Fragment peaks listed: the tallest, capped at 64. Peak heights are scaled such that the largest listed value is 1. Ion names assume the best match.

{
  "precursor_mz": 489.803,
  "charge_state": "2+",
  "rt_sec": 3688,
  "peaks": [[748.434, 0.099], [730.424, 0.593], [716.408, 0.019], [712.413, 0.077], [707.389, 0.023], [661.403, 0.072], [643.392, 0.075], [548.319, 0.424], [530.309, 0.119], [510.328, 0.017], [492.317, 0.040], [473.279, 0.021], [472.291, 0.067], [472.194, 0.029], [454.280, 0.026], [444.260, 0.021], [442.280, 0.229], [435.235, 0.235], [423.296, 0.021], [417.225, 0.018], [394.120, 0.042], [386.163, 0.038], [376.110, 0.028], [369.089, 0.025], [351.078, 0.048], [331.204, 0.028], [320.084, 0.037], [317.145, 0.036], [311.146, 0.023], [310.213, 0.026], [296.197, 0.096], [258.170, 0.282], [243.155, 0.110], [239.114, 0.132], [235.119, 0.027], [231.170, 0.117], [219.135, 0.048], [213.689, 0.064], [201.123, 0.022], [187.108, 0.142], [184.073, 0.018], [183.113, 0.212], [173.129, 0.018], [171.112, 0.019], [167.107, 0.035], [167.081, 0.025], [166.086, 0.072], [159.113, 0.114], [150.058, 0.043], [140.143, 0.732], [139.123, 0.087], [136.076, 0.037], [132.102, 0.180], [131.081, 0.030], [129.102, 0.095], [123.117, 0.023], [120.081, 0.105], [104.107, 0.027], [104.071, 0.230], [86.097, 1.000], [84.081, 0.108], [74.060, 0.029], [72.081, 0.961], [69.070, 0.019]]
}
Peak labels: [(132.102, "y1 +L"), (231.170, "y2 +V"), (239.114, "b2 +HT"), (435.235, "b4 +PV"), (548.319, "b5 +I"), (661.403, "b6 +I"), (331.204, "b6 2+"), (748.434, "b7 +S"), (417.225, "b4-H2O"), (530.309, "b5-H2O"), (643.392, "b6-H2O"), (730.424, "b7-H2O"), (159.113, "int. SV-CO"), (173.129, "int. IS-CO"), (183.113, "int. IS-H2O"), (187.108, "int. SV"), (201.123, "int. IS"), (310.213, "int. PVI"), (423.296, "int. PVII"), (510.328, "int. PVIIS"), (72.081, "immonium V"), (74.060, "immonium T"), (86.097, "immonium L/I")]
Putative peptide: HTPVIISVL
Probability: 0.99
Mods: none
Molecular formula: C46H79N11O12
Monoisotopic mass: 977.5910 Da
Bond coverage: 6 of 8
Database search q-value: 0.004
From protein: Uncharacterized protein C12orf60 (C12orf60, Q5U649)
Position in protein: 119-127
Organism: Homo sapiens
Residues the ladder does not order: H1-T2, P3-V4

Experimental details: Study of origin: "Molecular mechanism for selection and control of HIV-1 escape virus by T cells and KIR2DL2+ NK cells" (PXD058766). Species listed for the study: Homo sapiens and Human immunodeficiency virus 1. Sample conditions: strain: CD4.221-C*12:02; material: B lymphoblastoid cells; treatment: HIV-1 NL4-3 PolV472A infection; genotype: virus Pol V472A mutant; time: 3 days post infection; extract: HLA class I peptides (W6/32 immunoprecipitation); fraction: odd fraction pool. Measurement was carried out with no protease digestion. MS/MS acquired on Q Exactive HF.